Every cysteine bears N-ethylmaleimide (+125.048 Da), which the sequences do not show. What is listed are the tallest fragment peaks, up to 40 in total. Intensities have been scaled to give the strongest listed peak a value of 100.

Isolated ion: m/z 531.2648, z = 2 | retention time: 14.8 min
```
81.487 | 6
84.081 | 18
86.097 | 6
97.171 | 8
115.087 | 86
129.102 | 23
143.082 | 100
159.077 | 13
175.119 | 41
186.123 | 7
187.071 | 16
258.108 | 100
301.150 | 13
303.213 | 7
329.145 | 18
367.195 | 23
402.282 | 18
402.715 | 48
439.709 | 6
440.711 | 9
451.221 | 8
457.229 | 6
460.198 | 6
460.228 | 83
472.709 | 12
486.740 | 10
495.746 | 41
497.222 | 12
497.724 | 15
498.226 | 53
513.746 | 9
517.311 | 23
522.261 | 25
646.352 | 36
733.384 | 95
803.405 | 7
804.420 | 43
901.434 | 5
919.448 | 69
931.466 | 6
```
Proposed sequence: AADASEDVKR
Estimated probability: 99%
Theoretical neutral mass: 1060.5149 Da; Precursor error: +0.1 ppm; Share of listed intensity explained: 83%; Protein match: Intermembrane lipid transfer protein Vps13 (Vps13, A1Z713); Protein positions: 3158-3167; Observed mass: 1060.515 Da
Fragment ions:
y1	175.119
y2	303.213
y3	402.282
y4	517.311
y5	646.352
y6	733.384
y6^2	367.195
y7	804.420
y7^2	402.715
y8	919.448
y8^2	460.228
y9^2	495.746
b2	143.082
b3	258.108
b4	329.145
y8-18	901.434
y8-18^2	451.221
y9-18^2	486.740
a2	115.087
a4	301.150
parent-18^2	522.261
internal AS	159.077
internal AD	187.071
imm. K-17	84.081

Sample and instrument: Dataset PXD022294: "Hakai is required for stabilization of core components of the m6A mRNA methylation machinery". Material from Drosophila melanogaster was analysed. Protease: trypsin. Instrument: Q Exactive Plus (fragmentation by HCD).